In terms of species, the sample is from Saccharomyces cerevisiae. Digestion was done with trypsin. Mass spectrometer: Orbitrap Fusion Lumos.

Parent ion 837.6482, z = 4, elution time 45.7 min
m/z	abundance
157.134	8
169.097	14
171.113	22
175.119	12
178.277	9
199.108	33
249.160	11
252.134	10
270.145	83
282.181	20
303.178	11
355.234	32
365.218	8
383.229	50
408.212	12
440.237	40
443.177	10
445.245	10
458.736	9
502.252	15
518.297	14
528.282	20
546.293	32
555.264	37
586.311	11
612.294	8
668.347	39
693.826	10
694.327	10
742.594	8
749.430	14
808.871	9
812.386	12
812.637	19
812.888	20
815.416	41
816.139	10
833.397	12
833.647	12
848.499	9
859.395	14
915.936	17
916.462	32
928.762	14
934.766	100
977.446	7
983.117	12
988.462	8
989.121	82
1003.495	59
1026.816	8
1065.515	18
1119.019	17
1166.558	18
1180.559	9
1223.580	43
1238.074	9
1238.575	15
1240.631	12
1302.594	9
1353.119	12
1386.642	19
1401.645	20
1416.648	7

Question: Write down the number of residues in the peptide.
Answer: It has 29 residues.

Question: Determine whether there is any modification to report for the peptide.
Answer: The answer is no.

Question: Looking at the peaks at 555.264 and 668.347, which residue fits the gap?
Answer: The residue mass of leucine or isoleucine (L/I) is 113.084, which matches the gap of 113.083.

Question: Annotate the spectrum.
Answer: 175.119 = y1+, 303.178 = y2+, 440.237 = y3+, 555.264 = y4+, 668.347 = y5+, 815.416 = y6+, 408.212 = y6++, 916.462 = y7+, 458.736 = y7++, 1003.495 = y8+, 502.252 = y8++, 1166.558 = y9+, 1223.580 = y10+, 612.294 = y10++, 1386.642 = y11+, 693.826 = y11++, 808.871 = y13++, 859.395 = y14++, 915.936 = y15++, 1065.515 = y18++, 1180.559 = y20++, 1238.074 = y21++, 1302.594 = y22++, 1353.119 = y23++, 1401.645 = y24++, 934.766 = y24+++, 989.121 = y25+++, 1026.816 = y26+++, 812.386 = y28++++, 199.108 = b2+, 270.145 = b3+, 383.229 = b4+, 546.293 = b5+, 988.462 = b9+, 252.134 = b3-H2O+, 365.218 = b4-H2O+, 528.282 = b5-H2O+, 171.113 = a2+, 355.234 = a4+, 518.297 = a5+, 833.397 = parent-NH3++++, 169.097 = int(PA), 282.181 = int(PAI), 443.177 = int(PTED), 445.245 = int(PAIY), 694.327 = y11++ 13C, 812.637 = y28++++ 13C, 812.888 = y28++++ 13C2, 833.647 = parent-NH3++++ 13C, 1238.575 = y21++ 13C

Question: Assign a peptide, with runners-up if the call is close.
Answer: TPAIYPTEDTEGNKLTTEYGYSTFIDHQR - 0.99